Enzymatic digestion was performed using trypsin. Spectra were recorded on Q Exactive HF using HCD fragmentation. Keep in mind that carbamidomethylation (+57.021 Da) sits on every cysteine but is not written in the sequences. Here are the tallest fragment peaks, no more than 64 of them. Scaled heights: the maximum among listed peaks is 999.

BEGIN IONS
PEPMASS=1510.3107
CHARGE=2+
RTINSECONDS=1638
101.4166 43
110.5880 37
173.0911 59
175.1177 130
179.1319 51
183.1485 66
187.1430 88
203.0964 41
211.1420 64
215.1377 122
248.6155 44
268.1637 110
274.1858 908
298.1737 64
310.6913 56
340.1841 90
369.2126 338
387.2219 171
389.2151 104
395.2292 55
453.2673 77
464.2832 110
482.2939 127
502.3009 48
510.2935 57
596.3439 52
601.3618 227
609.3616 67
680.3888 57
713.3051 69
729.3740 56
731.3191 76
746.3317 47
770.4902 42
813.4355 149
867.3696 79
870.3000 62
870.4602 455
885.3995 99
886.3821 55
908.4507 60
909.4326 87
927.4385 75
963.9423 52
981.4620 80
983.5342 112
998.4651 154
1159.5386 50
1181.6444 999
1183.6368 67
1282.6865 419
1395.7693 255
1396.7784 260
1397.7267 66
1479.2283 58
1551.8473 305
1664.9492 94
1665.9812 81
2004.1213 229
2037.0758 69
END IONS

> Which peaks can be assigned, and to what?
175.1177 = y1 | 274.1858 = y2 | 389.2151 = y3 | 502.3009 = y4 | 601.3618 = y5 | 813.4355 = y7 | 870.4602 = y8 | 983.5342 = y9 | 1181.6444 = y11 | 1282.6865 = y12 | 1395.7693 = y13 | 1551.8473 = y15 | 1664.9492 = y16 | 2004.1213 = y19 | 173.0911 = b2 | 387.2219 = b4 | 729.3740 = b7 | 2037.0758 = b20 | 268.1637 = b3-H2O | 369.2126 = b4-H2O | 482.2939 = b5-H2O | 596.3439 = b6-H2O | 927.4385 = b9-H2O | 998.4651 = b10-H2O | 183.1485 = internal PI-CO | 187.1430 = internal TL-CO | 211.1420 = internal PI | 215.1377 = internal TL | 340.1841 = internal PIE | 453.2673 = internal PIEL | 1396.7784 = y13 isotope

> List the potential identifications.
ATLTINDSEAPIELGVLTPTLGPDVLDVR, near certain, 99%

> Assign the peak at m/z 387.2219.
m/z 387.2219 is identified as b4, representing the first 4 residues (ATLT), charge 1+.

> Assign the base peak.
That peak, m/z 1181.6444, is y11: the last 11 residues (PTLGPDVLDVR), charge 1+.

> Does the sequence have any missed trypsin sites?
No, none.

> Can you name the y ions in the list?
y1, y2, y3, y4, y5, y7, y8, y9, y11, y12, y13, y15, y16 and y19.